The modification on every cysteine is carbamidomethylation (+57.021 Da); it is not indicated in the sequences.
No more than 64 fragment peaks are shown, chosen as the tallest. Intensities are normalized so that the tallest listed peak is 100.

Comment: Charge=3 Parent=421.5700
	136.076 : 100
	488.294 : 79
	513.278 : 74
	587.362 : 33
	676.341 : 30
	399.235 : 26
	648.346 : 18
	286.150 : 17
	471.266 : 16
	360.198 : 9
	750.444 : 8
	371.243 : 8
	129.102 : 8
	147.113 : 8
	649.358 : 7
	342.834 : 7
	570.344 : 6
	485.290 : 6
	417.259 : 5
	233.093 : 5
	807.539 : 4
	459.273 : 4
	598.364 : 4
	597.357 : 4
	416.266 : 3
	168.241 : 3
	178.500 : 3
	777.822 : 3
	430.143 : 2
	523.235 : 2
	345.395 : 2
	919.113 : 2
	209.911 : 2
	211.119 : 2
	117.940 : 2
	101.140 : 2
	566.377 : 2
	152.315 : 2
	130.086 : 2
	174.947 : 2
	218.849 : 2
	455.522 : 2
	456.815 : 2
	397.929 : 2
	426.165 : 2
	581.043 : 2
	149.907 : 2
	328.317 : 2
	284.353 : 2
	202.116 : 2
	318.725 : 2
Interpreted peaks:
y1	147.113
y3	417.259
y4	488.294
y5	587.362
b2	286.150
b3	399.235
b4	513.278
b5	676.341
y1-H2O	129.102
y1-NH3	130.086
y4-NH3	471.266
a3	371.243
a5	648.346
Y immonium	136.076
Interpretation: RELNYVARNK
Probability correct: 99%
Also possible: none
Error: -0.7 ppm | Cleavages seen: 7 of 9 | Protein: Bis(5'-nucleosyl)-tetraphosphatase [asymmetrical] (NUDT2, P50583) | Residues: 78-87 | Neutral mass: 1261.688 Da | Order taken from the database: R1-E2, R8-N9

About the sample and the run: The sample derives from Homo sapiens. The proteins underwent trypsin digestion. The fragmentation method was HCD.